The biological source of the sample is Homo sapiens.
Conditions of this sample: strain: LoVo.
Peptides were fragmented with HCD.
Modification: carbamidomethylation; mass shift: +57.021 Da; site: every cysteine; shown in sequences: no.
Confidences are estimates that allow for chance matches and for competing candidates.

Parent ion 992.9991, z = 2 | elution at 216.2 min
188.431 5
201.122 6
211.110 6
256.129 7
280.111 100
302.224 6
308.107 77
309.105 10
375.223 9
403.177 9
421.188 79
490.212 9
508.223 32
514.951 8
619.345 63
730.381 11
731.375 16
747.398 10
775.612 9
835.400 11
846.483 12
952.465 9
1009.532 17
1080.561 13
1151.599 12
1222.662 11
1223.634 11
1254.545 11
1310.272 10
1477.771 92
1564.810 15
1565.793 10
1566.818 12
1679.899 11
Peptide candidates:
  CFLSPSAAAAYVQPFLDK: 0.99
Formula: C92H137N21O26S | Monoisotopic mass: 1983.9764 Da | Bond coverage: 11 of 17 | Protein's organism: Homo sapiens | Observed mass: 1983.984 Da | Order not shown by the fragments: C1-F2, P5-A7, P14-F15, L16-K18
What each peak is: internal LS 201.122, internal PSA 256.129, a2 280.111, b2 308.107, y3 375.223, b3-H2O 403.177, b3 421.188, b4-H2O 490.212, b4 508.223, y5 619.345, y6-NH3 730.381, y6 747.398, y7 846.483, y8 1009.532, y9 1080.561, y10 1151.599, y11 1222.662, y14 1477.771, y15 1564.810